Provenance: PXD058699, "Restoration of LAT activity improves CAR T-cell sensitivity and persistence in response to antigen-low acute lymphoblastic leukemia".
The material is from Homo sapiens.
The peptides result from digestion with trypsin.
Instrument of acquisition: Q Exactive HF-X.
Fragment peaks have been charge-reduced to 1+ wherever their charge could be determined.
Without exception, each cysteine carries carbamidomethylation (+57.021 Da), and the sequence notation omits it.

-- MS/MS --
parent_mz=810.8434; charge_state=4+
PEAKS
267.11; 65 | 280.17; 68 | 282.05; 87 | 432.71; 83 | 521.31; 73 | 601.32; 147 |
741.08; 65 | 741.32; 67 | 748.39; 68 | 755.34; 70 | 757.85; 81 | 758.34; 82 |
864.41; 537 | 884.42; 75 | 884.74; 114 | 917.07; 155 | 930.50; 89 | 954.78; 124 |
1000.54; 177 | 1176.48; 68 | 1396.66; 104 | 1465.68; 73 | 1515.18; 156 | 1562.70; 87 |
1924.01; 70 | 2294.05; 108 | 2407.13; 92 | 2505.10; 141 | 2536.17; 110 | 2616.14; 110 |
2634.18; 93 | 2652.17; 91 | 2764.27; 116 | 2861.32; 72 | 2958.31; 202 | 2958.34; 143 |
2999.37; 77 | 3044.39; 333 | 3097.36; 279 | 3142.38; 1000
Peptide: NS(ph)PLDELEEGEIRS(ph)DSETSKPQESFEK
Probability correct: 0.65
Not ruled out: NS(ph)PLDELEEGEIRSDS(ph)ETSKPQESFEK [0.10]; NS(ph)PLDELEEGEIRSDSETS(ph)KPQESFEK [0.10]; NS(ph)PLDELEEGEIRSDSET(ph)SKPQESFEK [0.05]
The doubt is over which residue is modified.
Source protein: CASP8-associated protein 2 (CASP8AP2, Q9UKL3); Protein positions: 927-953
Marked peaks, assuming the first: {"282.05": "b2", "432.71": "y7^2", "864.41": "y7", "917.07": "y23^3", "954.78": "y24^3", "1396.66": "y12", "1562.70": "b13", "2294.05": "y20-H3PO4", "2407.13": "y21-H3PO4", "2505.10": "y21", "2536.17": "y22-H3PO4", "2616.14": "y22-H2O", "2634.18": "y22", "2764.27": "y24-H3PO4", "2861.32": "y25-H3PO4"}